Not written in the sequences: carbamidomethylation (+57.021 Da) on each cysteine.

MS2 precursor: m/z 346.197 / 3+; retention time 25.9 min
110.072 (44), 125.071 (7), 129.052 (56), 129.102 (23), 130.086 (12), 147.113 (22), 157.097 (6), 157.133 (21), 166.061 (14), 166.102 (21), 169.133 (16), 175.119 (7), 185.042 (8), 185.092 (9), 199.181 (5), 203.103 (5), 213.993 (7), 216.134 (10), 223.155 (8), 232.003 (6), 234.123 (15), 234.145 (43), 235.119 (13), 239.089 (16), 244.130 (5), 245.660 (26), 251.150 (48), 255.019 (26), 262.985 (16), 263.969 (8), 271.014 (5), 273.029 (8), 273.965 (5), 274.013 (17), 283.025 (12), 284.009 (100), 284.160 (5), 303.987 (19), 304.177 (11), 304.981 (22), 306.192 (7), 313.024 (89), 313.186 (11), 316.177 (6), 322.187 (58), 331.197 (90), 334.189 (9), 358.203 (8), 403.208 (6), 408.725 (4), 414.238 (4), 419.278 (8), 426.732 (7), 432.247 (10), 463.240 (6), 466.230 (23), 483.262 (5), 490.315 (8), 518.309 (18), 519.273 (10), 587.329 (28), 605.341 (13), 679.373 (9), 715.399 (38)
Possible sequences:
- ALHPVSTPSK, probability 0.99
Intensity explained: 51%
Bonds covered: 7 of 9
Protein: Dynein axonemal intermediate chain 7 (DNAI7, Q6TDU7)
Location: 262-271
Neutral mass: 1035.569 Da
Order not shown by the fragments: A1-L2, P4-V5
Ion assignments: {"331.20": "y3", "322.19": "b3", "251.15": "int. LH", "110.07": "H immonium", "234.15": "y2", "715.40": "y7", "587.33": "b6-H2O", "129.10": "y1-H2O", "147.11": "y1", "166.10": "y3++", "157.13": "a2", "518.31": "b5", "235.12": "int. HP", "605.34": "b6", "130.09": "y1-NH3", "313.19": "y3-H2O", "304.18": "b3-H2O", "432.25": "y4", "216.13": "y2-H2O", "519.27": "y5", "185.09": "int. PS", "334.19": "int. HPV", "223.16": "int. LH-CO", "490.32": "a5", "358.20": "y7++", "426.73": "y8++", "157.10": "y3-H2O++", "284.16": "int. PVS", "414.24": "y4-H2O"}

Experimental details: Species: Homo sapiens. How were the ions fragmented? By HCD.